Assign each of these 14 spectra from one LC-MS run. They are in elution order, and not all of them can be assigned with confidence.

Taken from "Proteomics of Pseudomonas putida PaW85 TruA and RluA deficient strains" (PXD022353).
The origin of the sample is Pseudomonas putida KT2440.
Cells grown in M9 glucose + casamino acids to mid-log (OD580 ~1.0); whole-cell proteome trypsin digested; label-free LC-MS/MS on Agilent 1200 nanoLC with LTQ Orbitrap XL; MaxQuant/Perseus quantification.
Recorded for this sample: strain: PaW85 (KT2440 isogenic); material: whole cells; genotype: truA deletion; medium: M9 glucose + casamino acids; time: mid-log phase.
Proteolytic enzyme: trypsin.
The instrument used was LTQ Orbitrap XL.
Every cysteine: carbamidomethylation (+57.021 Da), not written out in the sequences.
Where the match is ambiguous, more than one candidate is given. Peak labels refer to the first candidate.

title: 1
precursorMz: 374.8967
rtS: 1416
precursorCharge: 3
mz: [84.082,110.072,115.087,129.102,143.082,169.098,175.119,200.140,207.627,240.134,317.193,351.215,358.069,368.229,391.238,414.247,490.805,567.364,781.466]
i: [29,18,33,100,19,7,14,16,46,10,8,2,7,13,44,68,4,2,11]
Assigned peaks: immonium K-NH3 84.082, a_2 115.087, b_2 143.082, internal PA 169.098, y_1 175.119, internal AK 200.140, y_4++ 207.627, internal PAA 240.134, y_11+++ 351.215, b_4 368.229, y_4 414.247, y_10++ 490.805
Proposed sequence: AAKPAAAKAPAR (moderate, 65%)

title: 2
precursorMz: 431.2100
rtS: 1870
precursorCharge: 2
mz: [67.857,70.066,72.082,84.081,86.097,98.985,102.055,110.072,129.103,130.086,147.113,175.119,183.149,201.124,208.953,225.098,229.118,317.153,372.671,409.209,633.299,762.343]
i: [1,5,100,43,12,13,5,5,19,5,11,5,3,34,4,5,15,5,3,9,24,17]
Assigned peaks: immonium V 72.082, immonium K-NH3 84.081, immonium E 102.055, immonium H 110.072, y_1-H2O 129.103, y_1-NH3 130.086, y_1 147.113, a_2 201.124, internal SH 225.098, b_2 229.118, y_5++ 317.153, y_6-H2O++ 372.671, y_3 409.209, y_5 633.299, y_6 762.343
Proposed sequence: VESHFDK (moderate, 80%)

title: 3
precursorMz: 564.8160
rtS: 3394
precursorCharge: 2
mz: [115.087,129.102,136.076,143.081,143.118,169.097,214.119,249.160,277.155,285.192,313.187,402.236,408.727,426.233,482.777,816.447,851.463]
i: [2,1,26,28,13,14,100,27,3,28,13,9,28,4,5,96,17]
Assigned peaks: a_2 115.087, y_1-H2O 129.102, b_2 143.081, internal PA 169.097, b_3 214.119, a_4 285.192, b_4 313.187, y_8++ 408.727, y_8 816.447
Proposed sequence: AAAVPATEVTAK (moderate, 75%)

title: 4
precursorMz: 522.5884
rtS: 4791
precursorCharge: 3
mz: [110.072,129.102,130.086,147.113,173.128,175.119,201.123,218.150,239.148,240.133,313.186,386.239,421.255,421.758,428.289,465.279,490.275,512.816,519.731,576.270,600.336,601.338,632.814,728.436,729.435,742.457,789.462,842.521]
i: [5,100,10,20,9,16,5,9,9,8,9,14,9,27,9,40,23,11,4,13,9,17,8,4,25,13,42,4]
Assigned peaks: none
Proposed sequence: no peptide assigned

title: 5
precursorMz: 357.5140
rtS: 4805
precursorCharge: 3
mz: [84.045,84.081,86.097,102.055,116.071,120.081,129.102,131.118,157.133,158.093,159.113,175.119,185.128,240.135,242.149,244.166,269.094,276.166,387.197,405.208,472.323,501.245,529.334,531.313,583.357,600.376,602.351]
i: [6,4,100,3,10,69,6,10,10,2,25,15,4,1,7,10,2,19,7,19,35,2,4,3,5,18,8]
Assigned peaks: immonium E-H2O 84.045, immonium K-NH3 84.081, immonium E 102.055, immonium F 120.081, y_1-NH3 158.093, y_1 175.119, b_2 276.166, b_3-H2O 387.197, b_3 405.208
Proposed sequence: KFEDTFQR (very low, 30%)

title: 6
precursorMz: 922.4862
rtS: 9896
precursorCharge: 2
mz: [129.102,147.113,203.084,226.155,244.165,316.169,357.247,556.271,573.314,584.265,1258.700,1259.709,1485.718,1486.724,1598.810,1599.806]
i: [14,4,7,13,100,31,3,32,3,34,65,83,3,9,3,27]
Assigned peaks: none
Proposed sequence: no confident match
Several fragments fit a peptide of similar m/z: MAIMHPYGVIGVSELPK (2+, m/z 921.49): y_1 147.113, b_2 203.084, y_2 244.165, b_3 316.169, y_3 357.247, b_5 584.265, y_12 1258.700, b_14 1485.718, b_15 1598.810

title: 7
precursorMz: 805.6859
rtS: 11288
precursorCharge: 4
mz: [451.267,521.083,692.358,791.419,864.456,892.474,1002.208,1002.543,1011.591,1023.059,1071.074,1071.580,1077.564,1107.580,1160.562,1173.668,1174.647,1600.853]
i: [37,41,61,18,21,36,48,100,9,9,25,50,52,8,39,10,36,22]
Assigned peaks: none
Proposed sequence: unknown

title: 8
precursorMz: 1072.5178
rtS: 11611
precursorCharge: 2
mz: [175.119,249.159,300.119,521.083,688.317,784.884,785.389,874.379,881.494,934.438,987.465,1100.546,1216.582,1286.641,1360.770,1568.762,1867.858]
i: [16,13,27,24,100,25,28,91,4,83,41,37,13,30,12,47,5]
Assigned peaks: y_1 175.119, a_2 249.159, internal PDS 300.119, y_5 688.317, y_13++ 784.884, y_13++ iso1 785.389, y_7 874.379, y_16++ 934.438, y_8 987.465, y_9 1100.546, y_10 1286.641, y_13 1568.762, y_16 1867.858
Proposed sequence: YLPDSPGQWLLGEPCQQR (high, 90%)
Calculated monoisotopic mass: 2143.0157 Da
Precursor mass error: +2.5 ppm
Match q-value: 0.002

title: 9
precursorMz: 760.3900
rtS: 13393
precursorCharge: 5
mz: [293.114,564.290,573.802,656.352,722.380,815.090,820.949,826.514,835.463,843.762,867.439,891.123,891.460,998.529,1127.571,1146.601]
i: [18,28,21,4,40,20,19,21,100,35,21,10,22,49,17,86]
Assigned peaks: internal YE 293.114, b_10++ 564.290, y_10++ 573.802, b_7 722.380, b_8 835.463, y_23+++ 843.762, y_24+++ 867.439, y_25+++ 891.123, y_25+++ iso1 891.460, b_9 998.529, b_10 1127.571, y_10 1146.601
Proposed sequence: ALLHASELYEAASGDEFAHLGIEVKPTLNLAQMMK (low, 60%)

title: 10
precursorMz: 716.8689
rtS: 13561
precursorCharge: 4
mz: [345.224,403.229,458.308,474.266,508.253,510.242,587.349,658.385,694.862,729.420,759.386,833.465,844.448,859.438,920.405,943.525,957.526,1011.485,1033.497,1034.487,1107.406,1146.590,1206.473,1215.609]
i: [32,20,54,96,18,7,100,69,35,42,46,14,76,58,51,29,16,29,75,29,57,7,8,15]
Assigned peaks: none
Proposed sequence: no peptide assigned

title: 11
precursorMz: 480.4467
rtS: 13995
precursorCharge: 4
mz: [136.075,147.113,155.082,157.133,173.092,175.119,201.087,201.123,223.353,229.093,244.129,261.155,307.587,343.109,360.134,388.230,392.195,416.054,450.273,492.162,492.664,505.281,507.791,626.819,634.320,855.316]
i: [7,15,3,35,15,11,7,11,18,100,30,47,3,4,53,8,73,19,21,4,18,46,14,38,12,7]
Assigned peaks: none
Proposed sequence: no confident match

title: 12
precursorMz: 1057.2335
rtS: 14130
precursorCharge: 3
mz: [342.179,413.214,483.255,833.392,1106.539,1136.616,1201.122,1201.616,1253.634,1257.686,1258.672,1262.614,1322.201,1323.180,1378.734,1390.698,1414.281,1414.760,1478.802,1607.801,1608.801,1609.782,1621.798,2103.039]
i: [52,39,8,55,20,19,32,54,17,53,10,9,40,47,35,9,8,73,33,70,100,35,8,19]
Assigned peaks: none
Proposed sequence: no reliable match

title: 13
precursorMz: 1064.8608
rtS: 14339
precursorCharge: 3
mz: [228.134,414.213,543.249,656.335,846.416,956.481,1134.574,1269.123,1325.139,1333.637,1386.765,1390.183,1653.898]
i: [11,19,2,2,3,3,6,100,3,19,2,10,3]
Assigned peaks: b_2 228.134, b_3 414.213, b_5 656.335, y_21++ 1134.574, y_24++ 1269.123, y_25-NH3++ 1325.139, y_25++ 1333.637, y_26++ 1390.183
Proposed sequence: LNWLEPGDVEEALNAANAIGDDRLQQQGR (low, 60%)

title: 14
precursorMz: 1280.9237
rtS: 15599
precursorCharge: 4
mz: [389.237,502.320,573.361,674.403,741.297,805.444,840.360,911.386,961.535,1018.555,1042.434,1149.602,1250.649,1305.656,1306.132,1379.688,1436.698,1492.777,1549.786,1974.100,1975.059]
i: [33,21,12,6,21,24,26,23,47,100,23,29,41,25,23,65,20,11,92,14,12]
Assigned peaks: none
Proposed sequence: no peptide assigned